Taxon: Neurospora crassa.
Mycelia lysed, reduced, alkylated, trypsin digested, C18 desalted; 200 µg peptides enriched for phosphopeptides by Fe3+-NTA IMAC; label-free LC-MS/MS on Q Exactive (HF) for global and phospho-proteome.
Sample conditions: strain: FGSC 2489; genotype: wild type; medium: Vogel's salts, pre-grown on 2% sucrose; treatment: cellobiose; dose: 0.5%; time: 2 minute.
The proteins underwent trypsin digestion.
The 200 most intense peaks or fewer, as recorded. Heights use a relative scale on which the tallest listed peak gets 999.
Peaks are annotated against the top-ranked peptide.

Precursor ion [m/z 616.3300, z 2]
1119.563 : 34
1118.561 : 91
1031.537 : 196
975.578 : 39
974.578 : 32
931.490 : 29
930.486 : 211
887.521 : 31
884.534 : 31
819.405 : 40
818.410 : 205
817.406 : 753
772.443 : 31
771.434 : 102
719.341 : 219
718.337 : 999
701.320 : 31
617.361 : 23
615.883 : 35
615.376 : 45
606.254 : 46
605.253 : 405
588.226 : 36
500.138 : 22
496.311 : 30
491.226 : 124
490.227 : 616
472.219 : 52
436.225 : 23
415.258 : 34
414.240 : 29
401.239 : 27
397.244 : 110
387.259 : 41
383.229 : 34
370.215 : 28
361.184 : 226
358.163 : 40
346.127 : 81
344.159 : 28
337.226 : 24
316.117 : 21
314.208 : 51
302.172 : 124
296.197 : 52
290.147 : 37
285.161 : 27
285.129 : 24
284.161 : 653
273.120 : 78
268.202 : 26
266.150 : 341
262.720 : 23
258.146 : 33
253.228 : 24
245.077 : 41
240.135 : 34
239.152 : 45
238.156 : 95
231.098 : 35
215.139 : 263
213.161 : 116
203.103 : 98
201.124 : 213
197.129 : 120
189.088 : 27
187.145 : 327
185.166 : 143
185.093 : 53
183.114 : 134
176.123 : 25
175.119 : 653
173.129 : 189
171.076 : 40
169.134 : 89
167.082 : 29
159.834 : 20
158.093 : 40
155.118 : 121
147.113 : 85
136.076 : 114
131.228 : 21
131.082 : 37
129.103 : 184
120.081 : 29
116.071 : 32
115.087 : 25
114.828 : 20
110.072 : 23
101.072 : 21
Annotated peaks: y1 +R (175.12) | y2 +D (290.15) | y3 +A (361.18) | y4 +E (490.23) | y5 +D (605.25) | y6 +L (718.34) | y7 +V (817.41) | y8 +L (930.49) | y9 +T (1031.54) | y10 +S (1118.56) | b2 +LS (201.12) | b3 +T (302.17) | b4 +L (415.26) | y1-17 (158.09) | y2-17 (273.12) | y3-17 (344.16) | y4-18 (472.22) | y5-17 (588.23) | b2-18 (183.11) | b3-18 (284.16) | b4-18 (397.24) | b5-18 (496.31) | a2 (173.13) | a4 (387.26) | ST-18 internal (171.08) | LV-28 internal (185.17) | TL-28 internal (187.15) | ST internal (189.09) | TL-18 internal (197.13) | LV internal (213.16) | TL internal (215.14) | DE internal (245.08) | TLV-18 internal (296.20) | TLV internal (314.21) | DEA internal (316.12) | LDE internal (358.16) | STLV internal (401.24) | y1 M+1 (176.12) | y4 M+1 (491.23) | y5 M+1 (606.25) | y6 M+1 (719.34) | y7 M+1 (818.41) | y8 M+1 (931.49) | y10 M+1 (1119.56)
Candidate sequences:
* LSTLVLDEADR (99%)
Chemical formula: C52H90N14O20
Calculated mass: 1230.6456 Da
Bonds covered: 10 of 10
From protein: ATP-dependent RNA helicase cyt-19, mitochondrial (cyt-19, Q1K8F7)
Protein's organism: Neurospora crassa
Measured neutral mass: 1230.645 Da
Order taken from the database: none